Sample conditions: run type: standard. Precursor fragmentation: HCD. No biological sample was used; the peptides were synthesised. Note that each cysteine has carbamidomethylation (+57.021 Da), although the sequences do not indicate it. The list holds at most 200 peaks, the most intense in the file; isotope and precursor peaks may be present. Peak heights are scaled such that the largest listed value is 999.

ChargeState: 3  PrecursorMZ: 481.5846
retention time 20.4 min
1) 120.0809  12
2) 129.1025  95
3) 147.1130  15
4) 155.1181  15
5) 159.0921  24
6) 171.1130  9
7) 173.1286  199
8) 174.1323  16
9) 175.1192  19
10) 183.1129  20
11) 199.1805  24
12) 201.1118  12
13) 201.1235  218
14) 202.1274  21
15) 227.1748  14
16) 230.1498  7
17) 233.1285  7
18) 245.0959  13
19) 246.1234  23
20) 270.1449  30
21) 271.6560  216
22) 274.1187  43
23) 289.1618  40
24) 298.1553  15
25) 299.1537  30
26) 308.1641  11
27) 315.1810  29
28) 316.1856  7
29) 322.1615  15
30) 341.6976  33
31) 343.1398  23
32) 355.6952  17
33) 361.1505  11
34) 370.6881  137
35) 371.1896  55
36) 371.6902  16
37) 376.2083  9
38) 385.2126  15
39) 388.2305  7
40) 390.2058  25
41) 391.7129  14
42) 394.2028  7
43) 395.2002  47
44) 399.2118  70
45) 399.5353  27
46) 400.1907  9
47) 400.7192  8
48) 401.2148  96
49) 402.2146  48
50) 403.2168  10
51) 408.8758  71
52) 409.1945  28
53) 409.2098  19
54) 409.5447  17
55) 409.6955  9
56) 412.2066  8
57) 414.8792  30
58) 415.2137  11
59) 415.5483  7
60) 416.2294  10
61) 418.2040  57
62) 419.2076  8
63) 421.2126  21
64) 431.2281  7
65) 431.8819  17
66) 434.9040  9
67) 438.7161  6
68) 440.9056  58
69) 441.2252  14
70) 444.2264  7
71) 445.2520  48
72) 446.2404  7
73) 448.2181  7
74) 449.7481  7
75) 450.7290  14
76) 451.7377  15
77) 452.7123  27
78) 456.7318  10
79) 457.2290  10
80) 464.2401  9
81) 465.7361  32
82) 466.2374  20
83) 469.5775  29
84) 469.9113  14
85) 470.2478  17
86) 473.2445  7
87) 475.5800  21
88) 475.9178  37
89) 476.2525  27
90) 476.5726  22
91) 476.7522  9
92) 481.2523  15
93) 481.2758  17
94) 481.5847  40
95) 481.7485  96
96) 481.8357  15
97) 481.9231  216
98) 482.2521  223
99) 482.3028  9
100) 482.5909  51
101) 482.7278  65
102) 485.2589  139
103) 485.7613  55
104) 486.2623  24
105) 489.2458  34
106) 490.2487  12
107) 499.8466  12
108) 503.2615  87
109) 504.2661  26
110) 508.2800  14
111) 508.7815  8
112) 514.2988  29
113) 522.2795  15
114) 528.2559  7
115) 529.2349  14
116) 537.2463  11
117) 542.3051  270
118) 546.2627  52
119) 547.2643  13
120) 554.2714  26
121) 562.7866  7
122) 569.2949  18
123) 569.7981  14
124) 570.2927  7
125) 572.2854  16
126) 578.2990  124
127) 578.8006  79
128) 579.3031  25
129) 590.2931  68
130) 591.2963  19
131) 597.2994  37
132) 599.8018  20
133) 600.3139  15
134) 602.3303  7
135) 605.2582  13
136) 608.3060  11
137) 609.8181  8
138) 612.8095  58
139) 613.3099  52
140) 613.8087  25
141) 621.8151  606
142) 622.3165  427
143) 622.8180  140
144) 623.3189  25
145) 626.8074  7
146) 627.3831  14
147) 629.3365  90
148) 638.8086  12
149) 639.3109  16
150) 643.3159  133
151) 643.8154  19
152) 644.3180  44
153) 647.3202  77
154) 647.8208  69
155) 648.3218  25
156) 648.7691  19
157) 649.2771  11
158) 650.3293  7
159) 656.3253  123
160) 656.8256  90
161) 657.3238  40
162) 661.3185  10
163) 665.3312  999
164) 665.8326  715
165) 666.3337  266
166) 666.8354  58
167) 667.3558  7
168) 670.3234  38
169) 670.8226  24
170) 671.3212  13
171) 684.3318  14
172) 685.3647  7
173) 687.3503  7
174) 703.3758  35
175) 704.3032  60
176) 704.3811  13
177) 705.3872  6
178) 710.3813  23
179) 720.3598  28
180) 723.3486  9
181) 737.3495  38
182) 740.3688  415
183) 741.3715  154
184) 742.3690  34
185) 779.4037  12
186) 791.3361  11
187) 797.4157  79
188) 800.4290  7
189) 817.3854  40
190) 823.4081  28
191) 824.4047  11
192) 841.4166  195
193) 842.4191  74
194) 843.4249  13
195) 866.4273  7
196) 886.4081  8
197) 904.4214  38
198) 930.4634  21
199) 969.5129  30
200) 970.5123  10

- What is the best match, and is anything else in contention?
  {"ISSWKTPPQENR": 0.99}

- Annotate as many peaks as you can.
  immonium W at 159.0921, a2 at 173.1286, a2 iso1 at 174.1323, y1 at 175.1192, b2-H2O at 183.1129, b2 at 201.1235, b2 iso1 at 202.1274, int KT at 230.1498, int SW-CO at 246.1234, b3-H2O at 270.1449, int SW at 274.1187, y2 at 289.1618, int WK at 315.1810, int WK iso1 at 316.1856, y5++ at 322.1615, int SSW-H2O at 343.1398, int SSW at 361.1505, y6++ at 370.6881, y6++ iso1 at 371.1896, y6++ iso2 at 371.6902, b7-H2O++ at 391.7129, y3-H2O at 400.1907, b7++ at 400.7192, int SWK at 402.2146, int SWK iso1 at 403.2168, y7-H2O++ at 412.2066, y10+++ at 414.8792, y10+++ iso1 at 415.2137, y10+++ iso2 at 415.5483, int WKT at 416.2294, y3 at 418.2040, y3 iso1 at 419.2076, y7++ at 421.2126, p-H2O+++ at 475.5800, p+++ at 481.5847, y8++ at 485.2589, y8++ iso1 at 485.7613, y8++ iso2 at 486.2623, int SSWK at 489.2458, int SSWK iso1 at 490.2487, int SWKT at 503.2615, int SWKT iso1 at 504.2661, y4-H2O at 528.2559, y4-NH3 at 529.2349, y4 at 546.2627, y4 iso1 at 547.2643, y9-H2O++ at 569.2949, y9-H2O++ iso1 at 569.7981, y9++ at 578.2990, y9++ iso1 at 578.8006, y9++ iso2 at 579.3031, b5 at 602.3303, y10-H2O++ at 612.8095, y10-H2O++ iso1 at 613.3099, y10-H2O++ iso2 at 613.8087, y10++ at 621.8151, y10++ iso1 at 622.3165, y10++ iso2 at 622.8180, y10++ iso3 at 623.3189, y5 at 643.3159, y5 iso1 at 644.3180, y11-H2O++ at 656.3253, y11-H2O++ iso1 at 656.8256, y11-H2O++ iso2 at 657.3238, y11++ at 665.3312, y11++ iso1 at 665.8326, y11++ iso2 at 666.3337, y11++ iso3 at 666.8354, b6-H2O at 685.3647, b6 at 703.3758, b6 iso1 at 704.3811, b6 iso2 at 705.3872, y6-NH3 at 723.3486, y6 at 740.3688, y6 iso1 at 741.3715, y6 iso2 at 742.3690, b7 at 800.4290, y7-H2O at 823.4081, y7-H2O iso1 at 824.4047, y7 at 841.4166, y7 iso1 at 842.4191, y7 iso2 at 843.4249, y8 at 969.5129, y8 iso1 at 970.5123
Another precursor seems to contribute: RKQSDSDLIPER, 3+, precursor 481.92. Ions: y3 at 401.2148, y4 at 514.2988, y5 at 627.3831, b7 at 817.3854, b8 at 930.4634